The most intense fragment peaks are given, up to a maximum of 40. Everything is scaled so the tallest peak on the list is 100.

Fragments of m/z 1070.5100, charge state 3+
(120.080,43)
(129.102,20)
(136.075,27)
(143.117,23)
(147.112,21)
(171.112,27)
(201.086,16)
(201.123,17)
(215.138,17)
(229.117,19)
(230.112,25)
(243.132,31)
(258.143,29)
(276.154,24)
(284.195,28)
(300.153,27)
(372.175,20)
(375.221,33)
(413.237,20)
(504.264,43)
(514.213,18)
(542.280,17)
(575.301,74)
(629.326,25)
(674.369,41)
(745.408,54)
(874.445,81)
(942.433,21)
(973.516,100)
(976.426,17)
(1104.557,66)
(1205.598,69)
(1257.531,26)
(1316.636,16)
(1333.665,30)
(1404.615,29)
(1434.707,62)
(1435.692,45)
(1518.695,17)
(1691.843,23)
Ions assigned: y1 147.112, y2 276.154, y3 375.221, y4 504.264, y5 575.301, y6 674.369, y7 745.408, y8 874.445, y9 973.516, y10 1104.557, y11 1205.598, y12 1333.665, y13 1434.707, y16 1691.843, b2 171.112, b3 284.195, b4 413.237, b5 542.280, b9 942.433, b12 1257.531, b13 1404.615, y1-H2O 129.102, y2-H2O 258.143, y12-NH3 1316.636, a2 143.117, EA internal 201.086, IS internal 201.123, IT internal 215.138, VE internal 229.117, TQ internal 230.112, LE internal 243.132, VEA internal 300.153, LEE internal 372.175, PSEAE internal 514.213, imm F 120.080
Sequence: GILEESPSEAEDFISGITQTMVEAVAEVEK isolated at M+1
Confidence in the match: 0.90
Modifications: none
Theoretical neutral mass: 3207.5381 Da
Matched intensity: 90%
Cleavages seen: 21 of 29
From protein: Zinc finger protein 638 (ZNF638, Q14966)
Species: Homo sapiens

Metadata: Taxonomy: Homo sapiens. Recorded for this sample: run type: fraction series; strain: HEK293; material: cells; dose: 1 mg peptide; fraction: 01. Digest: trypsin. The fragments were produced by HCD.